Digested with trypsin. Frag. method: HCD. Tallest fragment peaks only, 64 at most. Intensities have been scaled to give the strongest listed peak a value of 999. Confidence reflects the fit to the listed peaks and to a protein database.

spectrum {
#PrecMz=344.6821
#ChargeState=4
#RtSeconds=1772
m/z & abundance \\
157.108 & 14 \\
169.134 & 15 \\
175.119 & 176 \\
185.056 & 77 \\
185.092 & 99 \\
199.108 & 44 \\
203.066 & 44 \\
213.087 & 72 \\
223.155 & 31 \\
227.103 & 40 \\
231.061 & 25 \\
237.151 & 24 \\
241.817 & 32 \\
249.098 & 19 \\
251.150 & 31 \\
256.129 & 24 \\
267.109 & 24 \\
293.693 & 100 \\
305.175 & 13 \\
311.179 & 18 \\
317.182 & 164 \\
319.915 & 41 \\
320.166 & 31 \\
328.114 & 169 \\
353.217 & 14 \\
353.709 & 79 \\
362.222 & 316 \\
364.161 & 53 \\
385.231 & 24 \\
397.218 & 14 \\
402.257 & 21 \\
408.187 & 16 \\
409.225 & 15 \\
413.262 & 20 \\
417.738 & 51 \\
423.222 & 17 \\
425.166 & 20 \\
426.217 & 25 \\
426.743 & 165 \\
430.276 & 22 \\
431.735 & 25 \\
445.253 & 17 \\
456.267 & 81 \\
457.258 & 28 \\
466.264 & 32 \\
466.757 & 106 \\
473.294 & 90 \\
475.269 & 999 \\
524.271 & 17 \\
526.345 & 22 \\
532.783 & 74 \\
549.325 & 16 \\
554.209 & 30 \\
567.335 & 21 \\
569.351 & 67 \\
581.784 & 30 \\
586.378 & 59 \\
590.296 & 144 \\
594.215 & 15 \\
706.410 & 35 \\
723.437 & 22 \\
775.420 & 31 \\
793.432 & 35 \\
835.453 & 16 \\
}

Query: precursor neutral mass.
1374.699 Da. Working: subtract the proton mass 1.00728 from the m/z, then multiply by 4.

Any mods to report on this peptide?
None.

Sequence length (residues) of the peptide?
Residues: 12.

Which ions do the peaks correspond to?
{"175.119": "y1 +R", "402.257": "y3 +AR", "473.294": "y4 +A", "237.151": "y4(2+)", "586.378": "y5 +L", "293.693": "y5(2+)", "723.437": "y6 +H", "362.222": "y6(2+)", "241.817": "y6(3+)", "426.743": "y7(2+) +E", "475.269": "y8(2+) +P", "317.182": "y8(3+)", "532.783": "y9(2+) +D", "590.296": "y10(2+) +D", "426.217": "y11(3+) +P", "319.915": "y11(4+)", "157.108": "y1-H2O", "385.231": "y3-NH3", "456.267": "y4-NH3", "569.351": "y5-NH3", "706.410": "y6-NH3", "353.709": "y6-NH3(2+)", "835.453": "y7-NH3", "417.738": "y7-H2O(2+)", "466.264": "y8-H2O(2+)", "466.757": "y8-NH3(2+)", "524.271": "y9-NH3(2+)", "581.784": "y10-NH3(2+)", "169.134": "a2", "185.092": "internal-PD-CO", "199.108": "internal-PE-CO", "203.066": "internal-DD-CO", "213.087": "internal-PD", "223.155": "internal-HL-CO", "227.103": "internal-PE", "231.061": "internal-DD", "249.098": "internal-EH-H2O", "251.150": "internal-HL", "267.109": "internal-EH", "328.114": "internal-PDD", "364.161": "internal-PEH", "425.166": "internal-PDDP", "554.209": "internal-PDDPE", "320.166": "y11(4+) 13C"}

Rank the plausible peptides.
VPDDPEHLAARR [99%]